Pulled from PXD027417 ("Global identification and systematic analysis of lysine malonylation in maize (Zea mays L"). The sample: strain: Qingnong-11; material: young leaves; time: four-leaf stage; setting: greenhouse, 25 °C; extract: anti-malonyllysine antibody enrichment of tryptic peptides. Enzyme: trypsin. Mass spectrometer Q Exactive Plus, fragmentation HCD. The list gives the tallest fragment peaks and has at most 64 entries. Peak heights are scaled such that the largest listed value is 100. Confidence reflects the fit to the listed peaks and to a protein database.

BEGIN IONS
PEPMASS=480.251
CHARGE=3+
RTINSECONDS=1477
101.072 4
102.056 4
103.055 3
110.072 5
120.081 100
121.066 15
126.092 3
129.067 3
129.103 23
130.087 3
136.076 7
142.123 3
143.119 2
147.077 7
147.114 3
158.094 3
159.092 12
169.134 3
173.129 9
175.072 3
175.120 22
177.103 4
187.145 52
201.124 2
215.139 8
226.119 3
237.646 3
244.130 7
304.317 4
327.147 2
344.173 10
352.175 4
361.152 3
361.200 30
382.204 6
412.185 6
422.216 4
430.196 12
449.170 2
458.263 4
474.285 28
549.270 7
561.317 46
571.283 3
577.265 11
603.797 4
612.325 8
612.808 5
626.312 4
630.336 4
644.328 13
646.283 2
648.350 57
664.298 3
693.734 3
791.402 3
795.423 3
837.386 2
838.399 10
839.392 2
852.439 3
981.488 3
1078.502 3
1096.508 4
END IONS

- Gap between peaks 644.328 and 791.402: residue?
  Gap 147.074: phenylalanine (F), residue mass 147.068.

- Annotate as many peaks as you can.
  y1 +R 175.120 | y2 +W 361.200 | y3 +L 474.285 | y3^2 237.646 | y4 +S 561.317 | y5 +S 648.350 | y6 +F 795.423 | y7 +G 852.439 | y8 +E 981.488 | y9 +D 1096.508 | y10^2 +K 612.808 | b2 +TI 215.139 | b4 +KD 458.263 | b6 +EG 644.328 | b7 +F 791.402 | y1-NH3 158.094 | y2-NH3 344.173 | y5-H2O 630.336 | y9-H2O 1078.502 | y10-H2O^2 603.797 | b6-H2O 626.312 | a2 187.145 | internal-SS-CO 147.077 | internal-SL-CO 173.129 | internal-SS 175.072 | internal-SL 201.124 | internal-KD 244.130 | internal-KDEG 430.196 | internal-DEGF 449.170 | imm(E) 102.056 | imm(F) 120.081 | imm(W) 159.092

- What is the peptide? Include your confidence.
    TIKDEGFSSLWR (99%)